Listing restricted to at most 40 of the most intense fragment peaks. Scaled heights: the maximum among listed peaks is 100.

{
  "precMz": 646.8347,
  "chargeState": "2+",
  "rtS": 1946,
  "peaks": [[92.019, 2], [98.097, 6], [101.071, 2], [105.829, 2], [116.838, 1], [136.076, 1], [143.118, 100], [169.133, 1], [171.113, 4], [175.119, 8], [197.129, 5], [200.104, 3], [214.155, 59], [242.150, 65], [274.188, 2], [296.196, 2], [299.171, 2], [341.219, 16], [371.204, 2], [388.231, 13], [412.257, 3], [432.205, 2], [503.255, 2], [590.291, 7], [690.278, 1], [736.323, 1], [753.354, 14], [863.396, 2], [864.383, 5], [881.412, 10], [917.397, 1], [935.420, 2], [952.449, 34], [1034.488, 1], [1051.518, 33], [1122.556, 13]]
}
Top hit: (+57.02)-IAVAQYSDNVR
Probability correct: 85%
Could also be: n/a
Calculated monoisotopic mass: 1291.6521 Da | Precursor error: +2.2 ppm | Share of listed intensity explained: 95% | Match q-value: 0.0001 | Order not fixed by the main ion series: none
Peaks accounted for:
  101.071 Imm-Q
  136.076 Imm-Y
  143.118 a1
  171.113 b1
  175.119 y1
  200.104 internal AQ
  214.155 a2
  242.150 b2
  274.188 y2
  299.171 internal VAQ
  341.219 b3
  371.204 y3-NH3
  388.231 y3
  412.257 b4
  432.205 y7-H2O++
  503.255 y4
  590.291 y5
  736.323 y6-NH3
  753.354 y6
  863.396 y7-H2O
  864.383 y7-NH3
  881.412 y7
  935.420 y8-NH3
  952.449 y8
  1034.488 y9-NH3
  1051.518 y9
  1122.556 y10

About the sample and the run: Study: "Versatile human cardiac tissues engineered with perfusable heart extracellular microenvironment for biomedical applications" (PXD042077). Species sampled: Sus scrofa domesticus. Sample conditions: material: decellularized heart extracellular matrix hydrogel. Enzyme: trypsin. Which instrument and fragmentation? Q Exactive HF and HCD.